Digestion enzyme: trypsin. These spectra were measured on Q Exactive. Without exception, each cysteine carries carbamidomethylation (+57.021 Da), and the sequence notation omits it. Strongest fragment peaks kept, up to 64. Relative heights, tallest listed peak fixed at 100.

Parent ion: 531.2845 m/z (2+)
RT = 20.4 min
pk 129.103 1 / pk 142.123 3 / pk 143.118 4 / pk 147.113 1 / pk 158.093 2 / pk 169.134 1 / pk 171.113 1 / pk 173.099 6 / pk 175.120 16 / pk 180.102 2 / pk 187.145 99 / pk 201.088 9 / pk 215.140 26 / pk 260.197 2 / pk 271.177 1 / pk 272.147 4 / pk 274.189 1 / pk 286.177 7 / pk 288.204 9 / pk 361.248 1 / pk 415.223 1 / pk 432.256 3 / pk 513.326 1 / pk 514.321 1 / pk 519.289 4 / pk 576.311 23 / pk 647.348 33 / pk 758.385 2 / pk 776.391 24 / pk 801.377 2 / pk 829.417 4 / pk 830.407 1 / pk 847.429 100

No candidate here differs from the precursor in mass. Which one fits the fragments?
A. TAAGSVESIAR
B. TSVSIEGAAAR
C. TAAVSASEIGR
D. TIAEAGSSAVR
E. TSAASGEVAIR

Pick D, TIAEAGSSAVR. The b and y ions that match come to 1 for A, 1 for B, 1 for C, 11 for D and 2 for E.

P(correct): 0.99
Labelled peaks: 175.120 [y1] | 274.189 [y2] | 432.256 [y4] | 519.289 [y5] | 576.311 [y6] | 647.348 [y7] | 776.391 [y8] | 847.429 [y9] | 215.140 [b2] | 286.177 [b3] | 415.223 [b4] | 158.093 [y1-NH3] | 758.385 [y8-H2O] | 829.417 [y9-H2O] | 830.407 [y9-NH3] | 187.145 [a2] | 143.118 [AV-CO internal] | 171.113 [AV internal] | 201.088 [AE internal]